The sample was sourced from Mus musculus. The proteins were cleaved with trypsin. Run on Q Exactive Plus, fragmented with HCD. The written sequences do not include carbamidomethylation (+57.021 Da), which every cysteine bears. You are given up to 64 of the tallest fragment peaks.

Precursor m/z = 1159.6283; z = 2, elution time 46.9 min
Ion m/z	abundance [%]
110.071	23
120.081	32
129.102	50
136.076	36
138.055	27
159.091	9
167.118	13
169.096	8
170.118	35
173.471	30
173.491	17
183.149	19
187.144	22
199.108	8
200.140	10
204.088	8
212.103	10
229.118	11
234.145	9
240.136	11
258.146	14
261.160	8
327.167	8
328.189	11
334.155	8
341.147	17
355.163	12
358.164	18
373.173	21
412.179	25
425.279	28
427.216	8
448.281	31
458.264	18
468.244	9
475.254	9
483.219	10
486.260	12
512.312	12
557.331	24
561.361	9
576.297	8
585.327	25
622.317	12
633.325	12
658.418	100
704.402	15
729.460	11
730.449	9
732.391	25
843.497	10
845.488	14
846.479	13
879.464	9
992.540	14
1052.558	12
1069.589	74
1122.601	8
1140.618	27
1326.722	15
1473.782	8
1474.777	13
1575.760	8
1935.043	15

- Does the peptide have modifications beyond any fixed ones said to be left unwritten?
  Yes, it carries hydroxyisobutyrylation on K17.

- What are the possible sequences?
  KEDLVFIFWAPENAPLK(hib)SK, strong

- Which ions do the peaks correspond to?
  120.081	imm F
129.102	y1-18
159.091	imm W
169.096	internal AP
229.118	internal DL
234.145	y2
240.136	b2-18
258.146	b2
261.160	internal FI
328.189	internal DLV
334.155	internal FW
341.147	internal PEN
355.163	b3-18
358.164	internal EDL
373.173	b3
425.279	internal PLK(hib)
448.281	y3
458.264	a4
468.244	b4-18
475.254	internal DLVF
486.260	b4
512.312	internal PLK(hib)S
557.331	a5
561.361	y4
585.327	b5
658.418	y5
704.402	a6
729.460	y6
732.391	b6
843.497	y7
845.488	b7
879.464	b15(2+)
992.540	b8
1052.558	y9-17
1069.589	y9
1122.601	y10-18
1140.618	y10
1326.722	y11
1473.782	y12
1474.777	y12 13C

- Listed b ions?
  b2, b3, b4, b5, b6, b7, b8 and b15.

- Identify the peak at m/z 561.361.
  m/z 561.361 is identified as y4, representing the last 4 residues (LKSK), charge 1+.

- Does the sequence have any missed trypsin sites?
  1 altogether: after K1.

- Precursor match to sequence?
  By calculation the m/z is 1159.6252, which means an error of +2.7 ppm.